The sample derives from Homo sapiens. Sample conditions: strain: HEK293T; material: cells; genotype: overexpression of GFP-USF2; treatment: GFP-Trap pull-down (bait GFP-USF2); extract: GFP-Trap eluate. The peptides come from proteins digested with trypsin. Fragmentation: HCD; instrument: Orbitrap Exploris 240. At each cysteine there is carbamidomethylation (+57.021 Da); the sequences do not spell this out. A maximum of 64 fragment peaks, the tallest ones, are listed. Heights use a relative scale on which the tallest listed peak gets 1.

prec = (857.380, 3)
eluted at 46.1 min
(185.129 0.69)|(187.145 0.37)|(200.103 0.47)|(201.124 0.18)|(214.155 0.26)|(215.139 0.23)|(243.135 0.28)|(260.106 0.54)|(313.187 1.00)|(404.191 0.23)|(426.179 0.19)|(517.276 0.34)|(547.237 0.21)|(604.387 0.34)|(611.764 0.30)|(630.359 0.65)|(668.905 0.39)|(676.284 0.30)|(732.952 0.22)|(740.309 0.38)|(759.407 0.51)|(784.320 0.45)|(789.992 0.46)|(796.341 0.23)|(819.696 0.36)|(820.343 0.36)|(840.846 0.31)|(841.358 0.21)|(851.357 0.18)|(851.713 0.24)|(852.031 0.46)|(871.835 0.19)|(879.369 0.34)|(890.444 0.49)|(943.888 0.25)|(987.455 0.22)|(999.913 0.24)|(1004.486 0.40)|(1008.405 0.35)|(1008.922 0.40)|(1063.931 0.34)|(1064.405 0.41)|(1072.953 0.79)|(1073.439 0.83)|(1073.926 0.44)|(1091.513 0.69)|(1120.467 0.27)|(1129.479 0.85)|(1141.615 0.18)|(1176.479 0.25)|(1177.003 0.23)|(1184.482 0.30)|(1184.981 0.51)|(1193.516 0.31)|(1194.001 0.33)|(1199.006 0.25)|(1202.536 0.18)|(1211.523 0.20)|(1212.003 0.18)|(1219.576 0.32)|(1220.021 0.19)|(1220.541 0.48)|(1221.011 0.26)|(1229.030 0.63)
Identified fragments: 313.187 (b3) | 1129.479 (y18²⁺) | 1072.953 (y17²⁺) | 185.129 (b2) | 1091.513 (y9) | 630.359 (y5) | 1229.030 (y20²⁺) | 759.407 (y6) | 1184.981 (y19-NH3²⁺) | 890.444 (y7) | 200.103 (int(AQ)) | 1004.486 (y8) | 1008.405 (y16²⁺) | 517.276 (y4) | 1063.931 (y17-H2O²⁺) | 1219.576 (y10) | 1193.516 (y19²⁺) | 243.135 (int(LE)) | 1120.467 (y18-H2O²⁺) | 943.888 (y15²⁺) | 851.713 (precursor-NH3³⁺) | 999.913 (y16-NH3²⁺) | 404.191 (y3) | 215.139 (int(LE-CO)) | 987.455 (y8-NH3) | 1220.021 (y20-H2O²⁺) | 1202.536 (y10-NH3) | 851.357 (b7)
Call: IAQLEEELEEEQSNMELLNDR + a calcium ion in place of two protons (+37.947 Da) (site open), very likely
Taxon: Homo sapiens